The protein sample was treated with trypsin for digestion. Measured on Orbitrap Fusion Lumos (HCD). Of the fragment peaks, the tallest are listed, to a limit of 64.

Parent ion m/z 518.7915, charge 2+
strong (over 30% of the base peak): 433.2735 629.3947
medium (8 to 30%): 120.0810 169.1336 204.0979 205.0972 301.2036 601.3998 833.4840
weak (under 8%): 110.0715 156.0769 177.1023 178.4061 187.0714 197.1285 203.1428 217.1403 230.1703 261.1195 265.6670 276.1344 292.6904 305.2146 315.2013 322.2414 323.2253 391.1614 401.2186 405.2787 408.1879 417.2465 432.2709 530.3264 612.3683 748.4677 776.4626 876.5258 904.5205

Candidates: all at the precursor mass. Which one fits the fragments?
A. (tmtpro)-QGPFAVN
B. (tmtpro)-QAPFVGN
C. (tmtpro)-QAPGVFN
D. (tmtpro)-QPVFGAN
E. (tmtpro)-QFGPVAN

D, which is (tmtpro)-QPVFGAN. Per candidate, the matched b and y ions number 2 for A, 2 for B, 2 for C, 9 for D and 4 for E.

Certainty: 0.99
Assigned peaks: 120.0810 [F immonium], 169.1336 [internal PV-CO], 177.1023 [internal FG-CO], 187.0714 [y2-NH3+], 197.1285 [internal PV], 204.0979 [y2+], 205.0972 [internal FG], 261.1195 [y3+], 276.1344 [internal FGA], 305.2146 [whole tag], 391.1614 [y4-NH3+], 401.2186 [internal PVFG], 405.2787 [a1+], 408.1879 [y4+], 433.2735 [b1+], 530.3264 [b2+], 601.3998 [a3+], 612.3683 [b3-NH3+], 629.3947 [b3+], 748.4677 [a4+], 776.4626 [b4+], 833.4840 [b5+], 876.5258 [a6+], 904.5205 [b6+]